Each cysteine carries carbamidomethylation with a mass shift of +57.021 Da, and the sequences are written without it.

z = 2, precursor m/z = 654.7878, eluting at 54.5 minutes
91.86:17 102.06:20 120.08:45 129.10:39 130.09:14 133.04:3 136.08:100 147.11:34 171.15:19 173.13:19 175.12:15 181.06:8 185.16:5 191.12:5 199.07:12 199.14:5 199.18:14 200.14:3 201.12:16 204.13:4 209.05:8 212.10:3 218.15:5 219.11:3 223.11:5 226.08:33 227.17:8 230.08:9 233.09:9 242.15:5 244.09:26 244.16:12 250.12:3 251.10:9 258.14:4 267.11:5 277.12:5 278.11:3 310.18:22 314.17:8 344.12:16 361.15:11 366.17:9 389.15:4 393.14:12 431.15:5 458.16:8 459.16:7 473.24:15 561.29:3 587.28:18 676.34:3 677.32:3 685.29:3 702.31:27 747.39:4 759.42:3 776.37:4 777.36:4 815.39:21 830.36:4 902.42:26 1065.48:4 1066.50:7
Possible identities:
1. ENYSIDNYYK | 99%
PTMs: none
Molecular formula: C59H81N13O21
Intensity explained: 61%
Backbone bonds with an ion: 8 of 9
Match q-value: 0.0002
Source protein: ISWI chromatin-remodeling complex ATPase ISW1 (ISW1, P38144)
Protein's organism: Saccharomyces cerevisiae
Assignments:
147.11  y1
310.18  y2
473.24  y3
587.28  y4
702.31  y5
815.39  y6
902.42  y7
1065.48  y8
244.09  b2
129.10  y1-H2O
130.09  y1-NH3
685.29  y5-NH3
226.08  b2-H2O
389.15  b3-H2O
102.06  a1
173.13  int. SI-CO
201.12  int. SI
223.11  int. YS-CO
230.08  int. DN
233.09  int. YS-H2O
250.12  int. NY-CO
251.10  int. YS
278.11  int. NY
393.14  int. DNY
136.08  Imm-Y

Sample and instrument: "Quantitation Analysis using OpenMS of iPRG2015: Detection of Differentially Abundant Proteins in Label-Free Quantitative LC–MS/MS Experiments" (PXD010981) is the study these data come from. Taxonomy: Saccharomyces cerevisiae. Benchmark study testing how statistical analysis affects the detection of differentially abundant proteins in label-free LC-MS/MS. Four samples with a constant yeast tryptic digest background were spiked with six proteins at different known amounts, and each sample was analysed in three acquisitions. This project holds the OpenMS analysis exported to mzTab. Yeast tryptic digest (200 ng) spiked with six protein digests; reduced, iodoacetamide-alkylated, trypsin digested; 110 min C18 nanoLC gradient on Easy-nLC 1000; Q Exactive DDA top-10 HCD, profile mode. Conditions of this sample: strain: S288c (ATCC 204508); material: tryptic digest of whole cells with spiked-in protein digests; spike-in mixture: sample 1. The proteins underwent trypsin digestion. MS/MS on Q Exactive, fragmentation by HCD.